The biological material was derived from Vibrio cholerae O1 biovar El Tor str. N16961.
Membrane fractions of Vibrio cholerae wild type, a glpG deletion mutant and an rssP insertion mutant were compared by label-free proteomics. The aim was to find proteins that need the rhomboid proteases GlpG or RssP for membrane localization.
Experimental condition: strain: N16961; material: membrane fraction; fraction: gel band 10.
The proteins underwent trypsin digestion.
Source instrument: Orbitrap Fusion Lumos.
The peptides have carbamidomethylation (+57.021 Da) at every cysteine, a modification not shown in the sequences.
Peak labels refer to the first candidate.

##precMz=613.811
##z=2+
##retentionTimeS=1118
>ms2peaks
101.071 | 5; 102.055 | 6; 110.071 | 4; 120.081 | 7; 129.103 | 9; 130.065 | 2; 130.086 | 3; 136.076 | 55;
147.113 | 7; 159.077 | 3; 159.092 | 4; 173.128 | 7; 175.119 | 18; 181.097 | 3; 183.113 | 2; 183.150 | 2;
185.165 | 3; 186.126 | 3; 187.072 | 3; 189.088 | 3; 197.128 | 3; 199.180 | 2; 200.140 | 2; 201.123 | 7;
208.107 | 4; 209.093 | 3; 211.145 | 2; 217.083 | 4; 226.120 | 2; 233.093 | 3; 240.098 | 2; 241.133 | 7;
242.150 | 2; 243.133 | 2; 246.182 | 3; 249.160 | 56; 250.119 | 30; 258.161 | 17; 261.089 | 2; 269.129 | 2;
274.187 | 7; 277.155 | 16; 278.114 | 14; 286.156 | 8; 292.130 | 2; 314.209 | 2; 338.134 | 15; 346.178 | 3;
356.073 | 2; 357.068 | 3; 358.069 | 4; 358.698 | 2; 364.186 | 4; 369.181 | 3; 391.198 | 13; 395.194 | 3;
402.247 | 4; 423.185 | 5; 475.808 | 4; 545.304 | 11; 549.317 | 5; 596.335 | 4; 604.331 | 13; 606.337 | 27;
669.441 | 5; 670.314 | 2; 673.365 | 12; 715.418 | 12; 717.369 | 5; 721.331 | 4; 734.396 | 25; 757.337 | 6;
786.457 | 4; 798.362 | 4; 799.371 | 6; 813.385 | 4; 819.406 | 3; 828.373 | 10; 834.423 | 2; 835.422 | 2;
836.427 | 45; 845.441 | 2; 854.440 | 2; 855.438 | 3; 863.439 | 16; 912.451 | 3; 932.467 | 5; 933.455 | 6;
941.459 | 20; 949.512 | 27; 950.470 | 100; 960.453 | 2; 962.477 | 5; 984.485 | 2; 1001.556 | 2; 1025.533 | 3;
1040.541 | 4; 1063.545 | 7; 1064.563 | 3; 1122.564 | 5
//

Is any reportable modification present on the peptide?
None to report.

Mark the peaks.
imm. Q = 101.071 | imm. E = 102.055 | imm. F = 120.081 | imm. Y = 136.076 | int(LS-CO) = 173.128 | y(1) = 175.119 | int(LS-H2O) = 183.113 | int(SE-CO) = 189.088 | int(LS) = 201.123 | int(SE) = 217.083 | a(2) = 249.160 | y(2) = 274.187 | b(2) = 277.155 | b(3)-H2O = 346.178 | b(3) = 364.186 | y(3) = 402.247 | y(4) = 549.317 | y(5) = 606.337 | y(6)-NH3 = 717.369 | y(6) = 734.396 | y(7) = 863.439 | y(8)-H2O = 932.467 | y(8) = 950.470 | y(9) = 1063.545

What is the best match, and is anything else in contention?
{"YLSEQGFQVR": 0.99}